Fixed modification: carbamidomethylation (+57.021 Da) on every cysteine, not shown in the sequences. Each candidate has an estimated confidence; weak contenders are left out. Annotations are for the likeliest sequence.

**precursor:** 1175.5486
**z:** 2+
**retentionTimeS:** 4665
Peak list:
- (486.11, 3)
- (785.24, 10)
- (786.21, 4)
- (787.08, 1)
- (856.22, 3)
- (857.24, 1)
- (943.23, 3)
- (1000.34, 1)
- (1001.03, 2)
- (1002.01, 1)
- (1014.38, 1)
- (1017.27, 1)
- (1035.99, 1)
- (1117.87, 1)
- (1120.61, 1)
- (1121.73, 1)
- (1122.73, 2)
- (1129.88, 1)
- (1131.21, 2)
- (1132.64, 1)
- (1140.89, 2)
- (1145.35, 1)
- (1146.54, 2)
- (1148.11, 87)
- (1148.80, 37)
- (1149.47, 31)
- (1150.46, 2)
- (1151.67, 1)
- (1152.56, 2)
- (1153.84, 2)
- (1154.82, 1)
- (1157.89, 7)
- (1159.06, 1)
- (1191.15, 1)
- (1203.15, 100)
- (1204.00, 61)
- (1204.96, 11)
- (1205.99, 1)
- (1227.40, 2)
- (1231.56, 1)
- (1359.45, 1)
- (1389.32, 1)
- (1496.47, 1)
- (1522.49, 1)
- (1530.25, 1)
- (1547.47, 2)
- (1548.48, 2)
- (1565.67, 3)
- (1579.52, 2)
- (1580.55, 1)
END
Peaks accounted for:
486.11 → y4
785.24 → y7 +PSD
856.22 → y8 +A
943.23 → y9 +S
1565.67 → b14
1547.47 → b14-H2O
786.21 → y7 13C
857.24 → y8 13C
1548.48 → b14-H2O 13C
Candidates, best first:
1. FSLYFLGYEDTASAPSDPVDR (0.90)
Modifications: none; Elemental formula: C107H152N24O36; Matched intensity: 7%; Bonds covered: 4 of 20; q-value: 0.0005; Order not fixed by the main ion series: F1-A12, P15-D17, P18-R21

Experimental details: The digestion used trypsin. The fragmentation method was CID. Low-resolution MS/MS; allow 0.5 m/z on fragment masses.